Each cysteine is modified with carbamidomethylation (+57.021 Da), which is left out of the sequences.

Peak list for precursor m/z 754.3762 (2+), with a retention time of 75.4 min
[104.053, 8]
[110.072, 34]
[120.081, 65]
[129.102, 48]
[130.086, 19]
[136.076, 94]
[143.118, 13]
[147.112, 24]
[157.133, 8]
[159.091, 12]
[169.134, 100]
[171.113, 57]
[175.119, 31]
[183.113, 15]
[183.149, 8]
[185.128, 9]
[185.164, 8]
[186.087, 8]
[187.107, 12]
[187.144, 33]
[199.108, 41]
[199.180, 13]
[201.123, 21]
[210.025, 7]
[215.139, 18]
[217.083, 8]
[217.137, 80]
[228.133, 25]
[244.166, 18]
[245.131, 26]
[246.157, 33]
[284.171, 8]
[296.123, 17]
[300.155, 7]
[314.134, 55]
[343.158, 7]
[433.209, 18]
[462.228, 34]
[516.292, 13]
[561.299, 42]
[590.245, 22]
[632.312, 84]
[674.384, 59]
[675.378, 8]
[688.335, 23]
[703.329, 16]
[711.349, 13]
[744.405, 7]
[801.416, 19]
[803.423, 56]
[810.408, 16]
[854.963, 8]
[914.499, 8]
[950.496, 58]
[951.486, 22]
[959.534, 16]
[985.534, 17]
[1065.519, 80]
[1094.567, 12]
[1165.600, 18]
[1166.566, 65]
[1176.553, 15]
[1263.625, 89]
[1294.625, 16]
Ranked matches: {"LMPTDFELVSEAR": "99%"}
Modified residues: none
Calculated monoisotopic mass: 1506.7388 Da
Explained intensity: 56%
Bond coverage: 10 of 12
Fragment assignments: {"175.119": "y1+", "246.157": "y2+", "462.228": "y4+", "561.299": "y5+", "674.384": "y6+", "803.423": "y7+", "950.496": "y8+", "1065.519": "y9+", "1166.566": "y10+", "1263.625": "y11+", "632.312": "y11++", "245.131": "b2+", "217.137": "a2+", "171.113": "internal PT-CO", "187.107": "internal VS", "199.108": "internal PT", "217.083": "internal TD", "296.123": "internal PTD-H2O", "314.134": "internal PTD", "590.245": "internal PTDFE", "703.329": "internal PTDFEL", "104.053": "immonium M", "120.081": "immonium F"}

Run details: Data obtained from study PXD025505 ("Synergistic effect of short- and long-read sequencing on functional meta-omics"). The sample: organism: human gut metagenome; material: feces; clinical group: healthy; extract: protein fraction from sequential DNA/RNA/protein extraction, in-gel tryptic digest. The sample was digested using trypsin. Instrument: Q Exactive HF.